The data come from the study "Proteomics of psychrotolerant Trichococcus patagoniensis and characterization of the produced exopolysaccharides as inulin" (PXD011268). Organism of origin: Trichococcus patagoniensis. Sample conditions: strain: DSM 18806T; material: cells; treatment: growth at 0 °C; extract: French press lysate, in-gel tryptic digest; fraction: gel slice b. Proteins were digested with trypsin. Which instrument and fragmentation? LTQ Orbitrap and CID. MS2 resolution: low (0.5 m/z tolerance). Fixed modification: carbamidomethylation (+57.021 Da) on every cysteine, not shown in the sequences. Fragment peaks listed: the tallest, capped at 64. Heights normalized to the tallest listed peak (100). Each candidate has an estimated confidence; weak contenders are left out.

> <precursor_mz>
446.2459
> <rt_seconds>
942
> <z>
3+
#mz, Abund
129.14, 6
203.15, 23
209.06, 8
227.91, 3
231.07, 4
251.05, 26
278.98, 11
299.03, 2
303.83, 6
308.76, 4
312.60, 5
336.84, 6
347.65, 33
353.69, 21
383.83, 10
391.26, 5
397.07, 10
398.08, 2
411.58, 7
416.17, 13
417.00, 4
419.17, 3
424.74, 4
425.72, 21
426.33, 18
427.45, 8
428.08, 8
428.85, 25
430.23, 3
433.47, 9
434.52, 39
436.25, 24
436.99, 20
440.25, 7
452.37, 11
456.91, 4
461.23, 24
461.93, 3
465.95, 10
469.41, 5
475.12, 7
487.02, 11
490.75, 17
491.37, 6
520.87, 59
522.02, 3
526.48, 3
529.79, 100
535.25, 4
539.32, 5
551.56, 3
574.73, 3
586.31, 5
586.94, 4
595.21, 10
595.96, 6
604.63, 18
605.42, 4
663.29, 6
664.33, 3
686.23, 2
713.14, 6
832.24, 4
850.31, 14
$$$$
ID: FMHAPEHVKIK
Certainty: firm, 99%
Alternatives: -
PTMs: none
Monoisotopic mass: 1335.7122 Da
Matched intensity: 46%
Backbone bonds with an ion: 6 of 10
Protein: DEAD-box ATP-dependent RNA helicase CshA (cshA, A0A2T5IF61)
Location: 195-205
Measured neutral mass: 1335.716 Da
Fragment ions:
| m/z | ion |
|---|---|
| 529.79 | y9²⁺ |
| 520.87 | y9-H2O²⁺ |
| 251.05 | a2 |
| 461.23 | y8²⁺ |
| 353.69 | y9³⁺ |
| 425.72 | b7²⁺ or y7²⁺ |
| 850.31 | y7 or b7 |
| 416.17 | b3 |
| 452.37 | y8-H2O²⁺ |
| 487.02 | b4 or y4 |
| 278.98 | b2 |
| 595.21 | y10²⁺ |
| 475.12 | b8²⁺ |
| 713.14 | b6 |
| 312.60 | y5²⁺ |
| 539.32 | b9²⁺ |
| 417.00 | b3 13C |